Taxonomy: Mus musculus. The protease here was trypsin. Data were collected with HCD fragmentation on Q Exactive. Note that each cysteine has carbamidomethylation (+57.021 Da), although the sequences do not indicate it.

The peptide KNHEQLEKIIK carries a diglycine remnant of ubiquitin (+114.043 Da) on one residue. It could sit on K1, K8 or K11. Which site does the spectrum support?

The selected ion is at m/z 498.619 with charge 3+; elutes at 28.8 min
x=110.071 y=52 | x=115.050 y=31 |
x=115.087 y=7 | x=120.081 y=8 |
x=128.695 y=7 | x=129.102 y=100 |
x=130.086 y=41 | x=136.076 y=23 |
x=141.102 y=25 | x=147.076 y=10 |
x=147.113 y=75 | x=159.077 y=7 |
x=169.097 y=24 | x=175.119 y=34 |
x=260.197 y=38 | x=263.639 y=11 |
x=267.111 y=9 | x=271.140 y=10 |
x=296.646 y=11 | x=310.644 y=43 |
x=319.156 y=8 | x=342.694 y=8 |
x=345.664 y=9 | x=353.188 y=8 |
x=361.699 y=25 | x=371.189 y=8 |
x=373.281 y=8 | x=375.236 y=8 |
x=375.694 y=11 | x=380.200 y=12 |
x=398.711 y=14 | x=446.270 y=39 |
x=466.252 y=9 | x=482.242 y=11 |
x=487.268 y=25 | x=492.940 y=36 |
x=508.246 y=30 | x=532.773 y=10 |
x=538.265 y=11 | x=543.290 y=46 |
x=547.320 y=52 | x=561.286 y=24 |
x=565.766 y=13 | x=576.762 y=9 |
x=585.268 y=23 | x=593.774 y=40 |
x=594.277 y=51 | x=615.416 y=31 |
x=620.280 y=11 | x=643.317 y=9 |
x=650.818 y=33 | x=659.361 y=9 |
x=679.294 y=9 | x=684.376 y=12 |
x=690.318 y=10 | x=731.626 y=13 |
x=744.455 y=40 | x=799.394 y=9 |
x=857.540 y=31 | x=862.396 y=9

K8 is the site: KNHEQLEK[GG]IIK. Evidence: y1 at 147.113, y2 at 260.197 and b8++ at 561.286. Fits K8. Does not fit K11. Evidence: y4 at 615.416, y5 at 744.455 and y6 at 857.540. Fits K8. Does not fit K1.

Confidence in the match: almost certain, 99%
Assignments:
- 129.102: y1-H2O
- 147.113: y1
- 110.071: Imm-H
- 310.644: b5-NH3++
- 130.086: y1-NH3
- 744.455: y5
- 260.197: y2
- 492.940: p-NH3+++
- 615.416: y4
- 857.540: y6
- 508.246: internal HEQL
- 561.286: b8++
- 380.200: b3
- 620.280: b5-NH3
- 375.694: b6++
- 862.396: b7-NH3
- 371.189: internal EQL
- 373.281: y3
- 319.156: b5++